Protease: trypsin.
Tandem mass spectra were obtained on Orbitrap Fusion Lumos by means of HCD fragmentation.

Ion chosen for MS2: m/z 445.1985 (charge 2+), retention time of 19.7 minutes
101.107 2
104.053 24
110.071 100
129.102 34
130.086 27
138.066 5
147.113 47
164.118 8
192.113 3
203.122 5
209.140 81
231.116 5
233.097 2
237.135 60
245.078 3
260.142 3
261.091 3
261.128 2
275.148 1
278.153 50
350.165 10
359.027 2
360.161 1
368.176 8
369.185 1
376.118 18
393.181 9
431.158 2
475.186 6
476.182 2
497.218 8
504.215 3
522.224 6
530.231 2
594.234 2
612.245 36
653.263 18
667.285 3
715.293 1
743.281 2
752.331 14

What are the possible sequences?
HVMEDMK, almost certain, 99%

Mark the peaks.
Imm-H at 110.071; a_2 at 209.140; b_2 at 237.135; y_2 at 278.153; y_1 at 147.113; b_5 at 612.245; y_1-H2O at 129.102; y_1-NH3 at 130.086; Imm-M at 104.053; int. MED at 376.118; y_5 at 653.263; y_6 at 752.331; b_3-H2O at 350.165; y_3 at 393.181; b_4 at 497.218; b_3 at 368.176; y_4 at 522.224; int. VMED at 475.186; int. VM at 231.116; int. VM-CO at 203.122; y_2-H2O at 260.142; int. ME at 261.091; int. ED at 245.078; y_4-H2O at 504.215; b_5-H2O at 594.234; b_6 at 743.281; Imm-K at 101.107; int. ME-CO at 233.097; y_2-NH3 at 261.128; a_6 at 715.293; int. VME at 360.161

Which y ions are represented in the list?
y1, y2, y3, y4, y5 and y6.

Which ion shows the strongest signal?
m/z: 110.071 | Ion: Imm-H | Description: the immonium ion of histidine

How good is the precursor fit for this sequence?
The calculated m/z is 445.1990, so the error is -1.0 ppm.